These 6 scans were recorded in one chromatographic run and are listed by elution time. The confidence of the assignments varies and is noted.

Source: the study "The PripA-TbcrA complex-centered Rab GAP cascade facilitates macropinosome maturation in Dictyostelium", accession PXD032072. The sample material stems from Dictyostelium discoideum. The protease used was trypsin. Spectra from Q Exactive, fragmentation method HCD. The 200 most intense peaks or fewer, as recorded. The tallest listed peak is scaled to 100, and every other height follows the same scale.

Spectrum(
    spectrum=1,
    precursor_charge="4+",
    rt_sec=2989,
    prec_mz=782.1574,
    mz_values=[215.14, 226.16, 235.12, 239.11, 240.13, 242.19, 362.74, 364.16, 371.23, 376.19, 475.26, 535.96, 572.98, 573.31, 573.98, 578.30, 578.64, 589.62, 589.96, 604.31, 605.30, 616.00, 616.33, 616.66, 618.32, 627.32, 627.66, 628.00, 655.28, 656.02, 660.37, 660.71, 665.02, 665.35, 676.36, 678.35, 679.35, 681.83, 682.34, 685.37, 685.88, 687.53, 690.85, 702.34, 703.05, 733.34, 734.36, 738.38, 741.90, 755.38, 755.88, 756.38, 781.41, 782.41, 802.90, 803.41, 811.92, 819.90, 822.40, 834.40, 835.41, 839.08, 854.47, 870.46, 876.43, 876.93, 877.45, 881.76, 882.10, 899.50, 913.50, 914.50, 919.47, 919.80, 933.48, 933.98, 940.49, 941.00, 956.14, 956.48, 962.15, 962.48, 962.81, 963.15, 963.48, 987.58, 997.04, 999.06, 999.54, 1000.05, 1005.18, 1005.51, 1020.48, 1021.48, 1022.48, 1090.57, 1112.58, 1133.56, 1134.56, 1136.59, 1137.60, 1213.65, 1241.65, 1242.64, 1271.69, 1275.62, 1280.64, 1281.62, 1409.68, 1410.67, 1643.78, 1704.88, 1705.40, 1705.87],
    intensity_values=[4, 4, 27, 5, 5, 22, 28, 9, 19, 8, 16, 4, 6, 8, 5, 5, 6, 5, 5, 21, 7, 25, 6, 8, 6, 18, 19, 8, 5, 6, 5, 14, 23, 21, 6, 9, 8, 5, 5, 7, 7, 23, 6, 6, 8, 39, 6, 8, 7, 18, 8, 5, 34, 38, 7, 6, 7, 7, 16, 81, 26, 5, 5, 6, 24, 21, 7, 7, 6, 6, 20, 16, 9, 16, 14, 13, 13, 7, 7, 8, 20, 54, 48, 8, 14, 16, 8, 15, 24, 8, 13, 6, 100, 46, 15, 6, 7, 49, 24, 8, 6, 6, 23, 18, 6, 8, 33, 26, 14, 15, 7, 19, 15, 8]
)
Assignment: IKELESSRPVETLPHEFLWTEEVNSR (moderate, 75%)
Precursor neutral mass: 3124.600 Da
Fragment ions: y3 +NSR 376.19, y4 +V 475.26, y5 +E 604.31, y6 +E 733.34, y7 +T 834.40, y8 +W 1020.48, y9 +L 1133.56, y10 +F 1280.64, y11 +E 1409.68, y13 +PH 1643.78, y13(2+) 822.40, y24(3+) 962.15, b2 +IK 242.19, b3 +E 371.23, b12(2+) 685.37, b15(3+) +LPH 572.98, b16(3+) +E 616.00, b17(2+) +F 997.04, b17(3+) 665.02, internal TL 215.14, internal PH 235.12, internal PHE 364.16, b15(3+)+i 573.31, y5+i 605.30, b16(3+)+i 616.33, b16(3+)+2i 616.66, b17(3+)+i 665.35, y7+i 835.41, y24(3+)+i 962.48, y24(3+)+2i 962.81, y24(3+)+3i 963.15, y8+i 1021.48, y8+2i 1022.48, y9+i 1134.56, y11+i 1410.67

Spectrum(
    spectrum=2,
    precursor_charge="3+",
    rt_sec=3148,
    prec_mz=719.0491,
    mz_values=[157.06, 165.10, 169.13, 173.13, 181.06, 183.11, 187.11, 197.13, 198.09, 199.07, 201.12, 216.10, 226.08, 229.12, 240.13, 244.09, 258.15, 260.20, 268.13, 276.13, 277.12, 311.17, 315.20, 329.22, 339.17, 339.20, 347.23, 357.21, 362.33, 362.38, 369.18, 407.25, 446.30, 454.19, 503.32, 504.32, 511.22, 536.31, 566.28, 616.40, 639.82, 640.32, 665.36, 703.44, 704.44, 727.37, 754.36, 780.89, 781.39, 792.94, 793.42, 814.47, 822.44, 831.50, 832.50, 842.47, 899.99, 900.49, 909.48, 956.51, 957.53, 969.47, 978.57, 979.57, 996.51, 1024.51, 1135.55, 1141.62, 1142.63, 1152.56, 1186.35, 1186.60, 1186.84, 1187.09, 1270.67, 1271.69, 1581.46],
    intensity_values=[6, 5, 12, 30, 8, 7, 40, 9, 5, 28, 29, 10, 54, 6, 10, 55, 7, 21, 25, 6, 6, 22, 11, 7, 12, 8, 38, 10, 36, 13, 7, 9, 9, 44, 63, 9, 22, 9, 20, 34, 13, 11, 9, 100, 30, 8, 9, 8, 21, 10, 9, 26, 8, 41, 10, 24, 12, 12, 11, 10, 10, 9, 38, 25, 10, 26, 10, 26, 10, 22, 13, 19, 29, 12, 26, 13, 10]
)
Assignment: ENLDVKK[+58.0055]EYFQSLGVSIK (low, 40%) or ENLDVK[+58.0055]KEYFQSLGVSIK (very low, 35%)
Positional isomers that this scan does not fully resolve.
Precursor neutral mass: 2154.125 Da
Fragment ions for the first candidate: y2 +IK 260.20, y3 +S 347.23, y4 +V 446.30, y5 +G 503.32, y6 +L 616.40, y7 +S 703.44, y8 +Q 831.50, y9 +F 978.57, y10 +Y 1141.62, y11 +E 1270.67, y13(2+) +KK[+58.0055] 792.94, y14(2+) +V 842.47, y15(2+) +D 899.99, y16(2+) +L 956.51, b2 +EN 244.09, y3-18 329.22, y8-17 814.47, y8-18(2+) 407.25, b2-18 226.08, b3-18 339.17, b4-18 454.19, b8-18 996.51, a2 216.10, internal SL-28 173.13, internal SL-18 183.11, internal VS 187.11, internal SL 201.12, internal LD 229.12, internal SLG-18 240.13, internal SLG 258.15, internal KK[+58.0055] 315.20, internal SLGV 357.21, y5+i 504.32, y7+i 704.44, y8+i 832.50, y15(2+)+i 900.49, y9+i 979.57, y10+i 1142.63

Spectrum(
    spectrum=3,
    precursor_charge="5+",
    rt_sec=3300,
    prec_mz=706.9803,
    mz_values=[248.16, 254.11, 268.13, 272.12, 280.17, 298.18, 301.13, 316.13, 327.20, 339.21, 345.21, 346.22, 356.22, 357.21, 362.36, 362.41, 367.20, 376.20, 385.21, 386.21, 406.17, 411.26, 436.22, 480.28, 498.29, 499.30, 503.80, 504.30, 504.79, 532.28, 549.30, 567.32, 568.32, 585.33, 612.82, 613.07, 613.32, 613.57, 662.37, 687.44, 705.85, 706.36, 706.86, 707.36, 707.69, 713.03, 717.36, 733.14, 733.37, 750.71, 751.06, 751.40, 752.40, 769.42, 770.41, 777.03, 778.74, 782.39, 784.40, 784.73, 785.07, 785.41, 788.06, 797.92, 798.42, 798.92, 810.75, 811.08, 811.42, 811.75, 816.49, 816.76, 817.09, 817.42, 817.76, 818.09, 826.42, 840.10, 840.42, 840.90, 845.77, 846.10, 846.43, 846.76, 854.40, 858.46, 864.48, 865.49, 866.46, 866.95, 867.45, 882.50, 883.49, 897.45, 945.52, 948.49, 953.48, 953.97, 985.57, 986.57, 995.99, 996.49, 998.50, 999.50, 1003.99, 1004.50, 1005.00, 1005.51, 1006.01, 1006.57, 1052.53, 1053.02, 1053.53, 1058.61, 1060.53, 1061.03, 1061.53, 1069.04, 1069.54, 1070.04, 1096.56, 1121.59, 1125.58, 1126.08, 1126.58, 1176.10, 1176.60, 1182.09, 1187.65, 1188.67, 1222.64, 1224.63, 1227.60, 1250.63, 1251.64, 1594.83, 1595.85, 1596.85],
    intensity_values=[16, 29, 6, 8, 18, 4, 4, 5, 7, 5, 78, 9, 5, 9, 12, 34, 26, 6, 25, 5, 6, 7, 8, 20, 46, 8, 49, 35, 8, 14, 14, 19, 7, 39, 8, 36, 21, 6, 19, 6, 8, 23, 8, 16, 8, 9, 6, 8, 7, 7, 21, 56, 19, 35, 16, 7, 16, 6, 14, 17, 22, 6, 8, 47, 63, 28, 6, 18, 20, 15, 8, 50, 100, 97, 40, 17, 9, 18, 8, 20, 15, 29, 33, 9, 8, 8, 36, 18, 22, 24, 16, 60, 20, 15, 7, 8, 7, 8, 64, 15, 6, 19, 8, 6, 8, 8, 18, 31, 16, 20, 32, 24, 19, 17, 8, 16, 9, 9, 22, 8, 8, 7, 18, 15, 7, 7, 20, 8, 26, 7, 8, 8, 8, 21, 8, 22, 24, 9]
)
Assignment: SPSILSPSLLSPTLQNYHPTFQDTRPHGIPTK with an M+1 precursor (very high, 98%)
Precursor neutral mass: 3529.865 Da (M+1 peak)
Fragment ions: y2 +TK 248.16, y3 +P 345.21, y9 1006.57, y9(2+) 503.80, y14 1594.83, y14(2+) 797.92, y14(3+) 532.28, y15(2+) +H 866.46, y17(2+) +NY 1005.00, y18(2+) +Q 1069.04, y18(3+) 713.03, y19(2+) +L 1125.58, y19(3+) 750.71, y20(2+) +T 1176.10, y20(3+) 784.40, y21(2+) +P 1224.63, y21(3+) 816.76, y22(3+) +S 845.77, b3 +SPS 272.12, b4 +I 385.21, b5 +L 498.29, b6 +S 585.33, b8 +PS 769.42, b9 +L 882.50, y3-18 327.20, y17-17(2+) 996.49, y18-17(2+) 1060.53, b3-18 254.11, b4-18 367.20, b5-18 480.28, b6-18 567.32, b8-18 751.40, b9-18 864.48, a4 357.21, internal PSI-18 280.17, internal PSI 298.18, internal YH 301.13, internal QNY 406.17, internal PSIL 411.26, internal PTLQNY 717.36, y3+i 346.22, b4+i 386.21, b5+i 499.30, y9(2+)+i 504.30, y9(2+)+2i 504.79, b6-18+i 568.32, b8-18+i 752.40, y20(3+)+i 784.73, y20(3+)+2i 785.07, y20(3+)+3i 785.41, y14(2+)+i 798.42, y14(2+)+2i 798.92, y21(3+)+i 817.09, y21(3+)+2i 817.42, y21(3+)+3i 817.76, y22(3+)+i 846.10, y22(3+)+2i 846.43, y22(3+)+3i 846.76, y15(2+)+i 866.95, y15(2+)+2i 867.45, b9+i 883.49, y17(2+)+i 1005.51, y17(2+)+2i 1006.01, y18-17(2+)+i 1061.03, y18-17(2+)+2i 1061.53, y18(2+)+i 1069.54, y18(2+)+2i 1070.04, y19(2+)+i 1126.08, y19(2+)+2i 1126.58, y20(2+)+i 1176.60, y14+i 1595.85, y14+2i 1596.85

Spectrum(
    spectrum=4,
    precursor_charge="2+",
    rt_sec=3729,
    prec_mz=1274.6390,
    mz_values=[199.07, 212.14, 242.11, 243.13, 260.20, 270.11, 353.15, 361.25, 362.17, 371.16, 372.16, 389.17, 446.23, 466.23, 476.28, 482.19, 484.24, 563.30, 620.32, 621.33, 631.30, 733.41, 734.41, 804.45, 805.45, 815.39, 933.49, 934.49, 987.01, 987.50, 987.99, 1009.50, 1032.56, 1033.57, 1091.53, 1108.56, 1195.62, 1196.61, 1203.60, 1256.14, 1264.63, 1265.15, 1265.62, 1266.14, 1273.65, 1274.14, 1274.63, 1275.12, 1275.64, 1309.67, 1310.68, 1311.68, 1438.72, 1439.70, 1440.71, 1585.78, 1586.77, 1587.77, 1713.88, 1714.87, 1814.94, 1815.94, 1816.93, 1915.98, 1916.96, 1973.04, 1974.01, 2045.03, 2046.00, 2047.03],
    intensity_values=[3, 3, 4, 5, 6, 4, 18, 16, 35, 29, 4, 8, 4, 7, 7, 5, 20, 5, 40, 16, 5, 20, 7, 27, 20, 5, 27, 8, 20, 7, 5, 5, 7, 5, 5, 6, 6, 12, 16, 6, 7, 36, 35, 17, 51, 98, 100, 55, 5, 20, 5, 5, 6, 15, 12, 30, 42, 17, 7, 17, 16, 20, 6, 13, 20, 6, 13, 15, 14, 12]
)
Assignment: ESATIETTKFENYVEALGSDTIK with an M+2 precursor (very high, 99%)
Source protein: Major vault protein beta (mvpB, P54659)
Precursor neutral mass: 2547.263 Da (M+2 peak)
Fragment ions: y2 +IK 260.20, y3 +T 361.25, y4 +D 476.28, y5 +S 563.30, y6 +G 620.32, y7 +L 733.41, y8 +A 804.45, y9 +E 933.49, y10 +V 1032.56, y11 +Y 1195.62, y12 +N 1309.67, y13 +E 1438.72, y14 +F 1585.78, y15 +K 1713.88, y16 +T 1814.94, y17 +T 1915.98, y18 +E 2045.03, b4 389.17, b6 +IE 631.30, b10 1108.56, b2-18 199.07, b3-18 270.11, b4-18 371.16, b5-18 484.24, b8-18 815.39, b10-17 1091.53, parent-18(2+) 1264.63, parent-17(2+) 1265.15, internal IE 243.13, b4-18+i 372.16, y6+i 621.33, y7+i 734.41, y8+i 805.45, y9+i 934.49, y10+i 1033.57, y11+i 1196.61, y12+i 1310.68, y12+2i 1311.68, y14+i 1586.77, y14+2i 1587.77, y16+i 1815.94, y16+2i 1816.93

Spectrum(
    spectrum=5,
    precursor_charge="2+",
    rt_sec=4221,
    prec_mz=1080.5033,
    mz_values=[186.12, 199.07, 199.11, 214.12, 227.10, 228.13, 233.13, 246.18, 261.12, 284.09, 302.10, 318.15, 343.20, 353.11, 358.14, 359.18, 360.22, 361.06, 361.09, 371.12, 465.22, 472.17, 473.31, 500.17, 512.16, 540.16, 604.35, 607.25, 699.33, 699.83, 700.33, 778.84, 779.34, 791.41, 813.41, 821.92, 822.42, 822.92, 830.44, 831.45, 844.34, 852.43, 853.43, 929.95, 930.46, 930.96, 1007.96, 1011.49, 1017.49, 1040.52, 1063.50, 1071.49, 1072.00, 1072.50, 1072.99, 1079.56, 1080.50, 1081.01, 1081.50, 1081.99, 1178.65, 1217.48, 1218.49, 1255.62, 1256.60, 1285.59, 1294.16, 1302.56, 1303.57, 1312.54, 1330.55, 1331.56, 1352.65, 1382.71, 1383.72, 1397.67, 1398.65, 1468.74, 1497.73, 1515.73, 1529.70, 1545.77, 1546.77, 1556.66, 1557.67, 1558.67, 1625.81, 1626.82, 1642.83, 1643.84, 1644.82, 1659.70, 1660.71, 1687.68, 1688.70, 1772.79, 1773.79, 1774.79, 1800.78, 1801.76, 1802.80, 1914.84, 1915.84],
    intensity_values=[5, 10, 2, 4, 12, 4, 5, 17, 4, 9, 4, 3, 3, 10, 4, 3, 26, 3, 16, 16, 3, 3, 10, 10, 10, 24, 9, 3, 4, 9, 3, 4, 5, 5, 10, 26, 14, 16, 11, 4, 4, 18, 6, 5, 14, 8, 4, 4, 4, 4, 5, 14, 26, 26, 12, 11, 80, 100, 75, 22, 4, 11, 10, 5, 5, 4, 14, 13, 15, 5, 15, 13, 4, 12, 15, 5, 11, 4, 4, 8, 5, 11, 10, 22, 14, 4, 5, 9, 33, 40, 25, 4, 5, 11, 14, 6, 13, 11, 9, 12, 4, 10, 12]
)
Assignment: no peptide assigned
Precursor neutral mass: 2158.992 Da

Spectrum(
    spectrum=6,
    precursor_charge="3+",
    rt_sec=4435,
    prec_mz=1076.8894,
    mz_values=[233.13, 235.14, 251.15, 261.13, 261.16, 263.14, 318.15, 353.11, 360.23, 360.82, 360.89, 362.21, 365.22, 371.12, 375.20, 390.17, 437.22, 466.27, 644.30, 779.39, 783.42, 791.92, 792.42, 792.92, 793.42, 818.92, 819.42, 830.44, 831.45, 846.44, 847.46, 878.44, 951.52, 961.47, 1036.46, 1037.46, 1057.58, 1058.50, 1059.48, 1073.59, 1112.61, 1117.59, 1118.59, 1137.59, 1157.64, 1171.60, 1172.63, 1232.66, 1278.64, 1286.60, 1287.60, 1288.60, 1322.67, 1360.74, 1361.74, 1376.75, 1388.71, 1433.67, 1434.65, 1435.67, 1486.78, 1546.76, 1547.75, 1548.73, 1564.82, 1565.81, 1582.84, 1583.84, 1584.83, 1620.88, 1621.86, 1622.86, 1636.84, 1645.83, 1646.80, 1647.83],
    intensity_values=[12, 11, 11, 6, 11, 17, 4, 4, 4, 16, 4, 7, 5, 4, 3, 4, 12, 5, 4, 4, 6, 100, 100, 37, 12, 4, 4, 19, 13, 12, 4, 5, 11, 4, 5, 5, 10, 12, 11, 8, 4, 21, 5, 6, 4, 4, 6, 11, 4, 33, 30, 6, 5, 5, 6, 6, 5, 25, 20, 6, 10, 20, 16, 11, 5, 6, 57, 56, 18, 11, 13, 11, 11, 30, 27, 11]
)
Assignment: HLPYETTTDLDFLVPPGLTPIESSETLNK with an M+1 precursor (high, 90%)
Source protein: TPR repeat-containing protein (DDB_G0279237, Q54X32)
Precursor neutral mass: 3227.646 Da (M+1 peak)
Fragment ions: y2 +NK 261.16, y10 1117.59, y13 +GLT 1388.71, y15 +PP 1582.84, y15(2+) 791.92, b2 +HL 251.15, b9 1058.50, b11 +LD 1286.60, b12 +F 1433.67, b13 +L 1546.76, b14 +V 1645.83, y15-18 1564.82, y15-17 1565.81, y15-17(2+) 783.42, internal PY-28 233.13, internal PY 261.13, internal PPGL 365.22, internal PYE 390.17, internal PPGLT 466.27, y15(2+)+i 792.42, y15(2+)+2i 792.92, y15(2+)+3i 793.42, y10+i 1118.59, b11+i 1287.60, b11+2i 1288.60, y15+i 1583.84, y15+2i 1584.83